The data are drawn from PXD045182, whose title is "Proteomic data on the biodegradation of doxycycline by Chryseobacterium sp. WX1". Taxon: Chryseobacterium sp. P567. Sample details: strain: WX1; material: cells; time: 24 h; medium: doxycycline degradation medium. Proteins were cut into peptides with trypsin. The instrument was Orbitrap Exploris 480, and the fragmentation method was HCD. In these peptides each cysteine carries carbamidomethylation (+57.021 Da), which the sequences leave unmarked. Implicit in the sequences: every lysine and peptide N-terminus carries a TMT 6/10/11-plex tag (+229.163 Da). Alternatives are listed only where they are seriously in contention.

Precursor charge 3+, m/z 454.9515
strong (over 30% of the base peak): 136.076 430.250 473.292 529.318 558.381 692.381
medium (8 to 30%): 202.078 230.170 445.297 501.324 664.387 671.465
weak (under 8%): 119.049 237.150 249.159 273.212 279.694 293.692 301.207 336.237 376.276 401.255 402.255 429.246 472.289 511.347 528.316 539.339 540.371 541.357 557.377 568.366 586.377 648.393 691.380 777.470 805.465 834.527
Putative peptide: AEVYILS(-18.01)K (90%)
Chemical formula: C59[13C]8H109N11[15N]2O16 | Precursor error: +0.2 ppm | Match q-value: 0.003 | Neutral mass: 1361.833 Da | Residues whose order the peaks leave open: none
Marked peaks: imm Y (136.08), b3 (529.32), y3 (558.38), b2 (430.25), b4 (692.38), y4 (671.47), a3 (501.32), tag ion (230.17), a4 (664.39), y2 (445.30), a2 (402.26), b1 (301.21), y3 2+ (279.69), b5 (805.47), y1 (376.28), y4 2+ (336.24), y5 (834.53), a1 (273.21), y3-NH3 (541.36), a5 (777.47), y3-H2O (540.37)